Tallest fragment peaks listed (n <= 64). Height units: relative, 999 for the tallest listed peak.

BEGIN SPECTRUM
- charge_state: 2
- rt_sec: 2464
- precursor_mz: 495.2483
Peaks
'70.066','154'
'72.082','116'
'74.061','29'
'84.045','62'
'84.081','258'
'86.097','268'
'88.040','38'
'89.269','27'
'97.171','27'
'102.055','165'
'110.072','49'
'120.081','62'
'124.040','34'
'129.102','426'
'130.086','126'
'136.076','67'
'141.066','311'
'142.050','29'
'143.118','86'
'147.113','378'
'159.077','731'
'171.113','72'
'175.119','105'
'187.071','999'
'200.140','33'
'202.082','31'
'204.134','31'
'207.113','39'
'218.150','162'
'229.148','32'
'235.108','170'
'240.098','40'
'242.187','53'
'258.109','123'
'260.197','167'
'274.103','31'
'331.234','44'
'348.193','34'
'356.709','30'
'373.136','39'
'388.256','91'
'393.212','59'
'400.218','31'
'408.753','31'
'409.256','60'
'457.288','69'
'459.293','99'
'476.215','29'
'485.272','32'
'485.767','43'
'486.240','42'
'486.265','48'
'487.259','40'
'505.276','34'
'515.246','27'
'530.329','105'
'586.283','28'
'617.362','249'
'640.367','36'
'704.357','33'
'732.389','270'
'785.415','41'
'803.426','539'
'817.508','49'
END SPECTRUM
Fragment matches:
- 187.071: b2
- 159.077: a2
- 803.426: y9
- 129.102: y1-H2O
- 147.113: y1
- 732.389: y8
- 86.097: immonium L/I
- 84.081: immonium K-NH3
- 617.362: y7
- 102.055: immonium E
- 218.150: y2
- 130.086: y1-NH3
- 258.109: b3
- 530.329: y6
- 459.293: y5
- 388.256: y4
- 143.118: GL-CO internal
- 171.113: GL internal
- 84.045: immonium E-H2O
- 393.212: y9-H2O 2+
- 331.234: y3
- 486.240: parent-H2O 2+
- 785.415: y9-H2O
- 240.098: b3-H2O
- 373.136: b4
- 88.040: immonium D
- 200.140: y2-H2O
- 274.103: ADS internal
Hits: {"GEADSAAGLAK": "99%"}
Mods: none
Calculated mass: 988.4825 Da
Precursor error: -0.5 ppm
Explained intensity: 72%
Bond coverage: 9 of 10
Order taken from the database: G1-E2

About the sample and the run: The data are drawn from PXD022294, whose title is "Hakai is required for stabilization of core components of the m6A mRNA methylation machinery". Sample source (organism): Drosophila melanogaster. Experimental condition: strain: S2R+; material: cells; genotype: control knockdown (lacZ dsRNA). The digestion used trypsin. Spectra were acquired by HCD fragmentation; the instrument was Q Exactive Plus.